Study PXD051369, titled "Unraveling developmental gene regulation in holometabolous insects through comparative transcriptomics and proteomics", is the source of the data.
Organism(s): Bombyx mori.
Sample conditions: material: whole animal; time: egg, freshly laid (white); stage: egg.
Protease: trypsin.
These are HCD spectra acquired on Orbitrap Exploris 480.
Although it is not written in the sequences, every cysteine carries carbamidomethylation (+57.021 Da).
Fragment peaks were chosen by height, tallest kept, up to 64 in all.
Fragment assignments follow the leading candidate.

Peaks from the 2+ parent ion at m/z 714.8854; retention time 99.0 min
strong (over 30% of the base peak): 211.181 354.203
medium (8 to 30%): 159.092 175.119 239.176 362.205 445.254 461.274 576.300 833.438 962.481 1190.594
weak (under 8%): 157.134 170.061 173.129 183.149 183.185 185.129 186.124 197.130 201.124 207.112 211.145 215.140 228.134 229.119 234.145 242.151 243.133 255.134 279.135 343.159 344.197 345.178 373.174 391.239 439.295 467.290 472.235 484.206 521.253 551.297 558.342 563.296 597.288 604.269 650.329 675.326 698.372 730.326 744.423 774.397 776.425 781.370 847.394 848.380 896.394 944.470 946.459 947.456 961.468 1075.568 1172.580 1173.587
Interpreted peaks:
- y2 +SK, 234.145
- y3 +Q, 362.205
- y4 +V, 461.274
- y5 +D, 576.300
- y7 +TV, 776.425
- y8 +G, 833.438
- y9 +E, 962.481
- y10 +L, 1075.568
- y11 +D, 1190.594
- b2 +(+26.02)-VI, 239.176
- b3 +D, 354.203
- b4 +L, 467.290
- y3-H2O, 344.197
- y3-NH3, 345.178
- y9-H2O, 944.470
- y11-H2O, 1172.580
- a2, 211.181
- a4, 439.295
- internal TV-CO, 173.129
- internal TV, 201.124
- internal LE-CO, 215.140
- internal VQ, 228.134
- internal ID, 229.119
- internal LE, 243.133
- internal DVQ, 343.159
- internal GTVD, 373.174
- y11-H2O+i, 1173.587
Top candidate: (+26.02)-VIDLEGTVDVQSK
Certainty: high
PTMs: an acetaldehyde adduct on the N-terminus; Theoretical neutral mass: 1427.7508 Da; Precursor error: +3.8 ppm; Matched intensity: 66%; Bonds covered: 9 of 12; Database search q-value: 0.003; Measured neutral mass: 1427.756 Da; Residues the ladder does not order: V1-I2, T7-V8, S12-K13